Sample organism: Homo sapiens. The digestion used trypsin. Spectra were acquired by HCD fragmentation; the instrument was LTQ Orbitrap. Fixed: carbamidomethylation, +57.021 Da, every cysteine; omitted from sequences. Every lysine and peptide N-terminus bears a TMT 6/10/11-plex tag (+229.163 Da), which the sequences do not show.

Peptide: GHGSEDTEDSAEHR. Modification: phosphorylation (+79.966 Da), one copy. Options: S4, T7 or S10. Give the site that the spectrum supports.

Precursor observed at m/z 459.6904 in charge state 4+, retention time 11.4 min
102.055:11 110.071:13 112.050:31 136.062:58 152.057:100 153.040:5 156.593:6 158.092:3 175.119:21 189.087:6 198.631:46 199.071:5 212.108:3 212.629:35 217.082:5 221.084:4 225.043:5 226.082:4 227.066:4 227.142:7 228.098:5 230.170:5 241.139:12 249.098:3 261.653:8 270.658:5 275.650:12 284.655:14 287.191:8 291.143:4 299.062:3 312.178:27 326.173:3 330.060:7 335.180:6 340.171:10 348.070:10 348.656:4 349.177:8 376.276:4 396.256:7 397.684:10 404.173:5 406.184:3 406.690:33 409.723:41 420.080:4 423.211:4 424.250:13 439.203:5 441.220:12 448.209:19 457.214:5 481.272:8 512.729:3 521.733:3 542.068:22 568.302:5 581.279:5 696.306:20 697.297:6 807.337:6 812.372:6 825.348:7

The site of modification is S10; the peptide is GHGSEDTEDS[Phospho]AEHR. Modification at S10 explains b7 2+ at 457.214 and b8 2+ at 521.733; modification at T7 does not. The ions b4 2+ at 284.655, b5 2+ at 349.177 and b6 2+ at 406.690 fit S10 and not S4.

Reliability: 99%
Peak annotations: {"b2 2+": 212.629, "b6 2+": 406.690, "y2": 312.178, "y1": 175.119, "y6-H3PO4": 696.306, "b7-H2O 2+": 448.209, "b4 2+": 284.655, "b2": 424.250, "Imm-H": 110.071, "b4-H2O 2+": 275.650, "y3": 441.220, "b3 2+": 241.139, "Imm-E": 102.055, "b5-H2O 2+": 340.171, "b6-H2O 2+": 397.684, "b1": 287.191, "b5 2+": 349.177, "b3": 481.272, "y7-H3PO4": 825.348, "a2": 396.256, "b6": 812.372, "y2 2+": 156.593, "internal-SE-CO": 189.087, "whole tag": 230.170, "b4": 568.302, "y5-H3PO4": 581.279, "b7 2+": 457.214, "internal-SE": 217.082, "internal-SE-H2O": 199.071, "y3-H2O": 423.211, "y5-H3PO4 2+": 291.143, "y6-H3PO4 2+": 348.656, "b8-H2O 2+": 512.729, "y3-H2O 2+": 212.108, "b8 2+": 521.733, "y1-NH3": 158.092}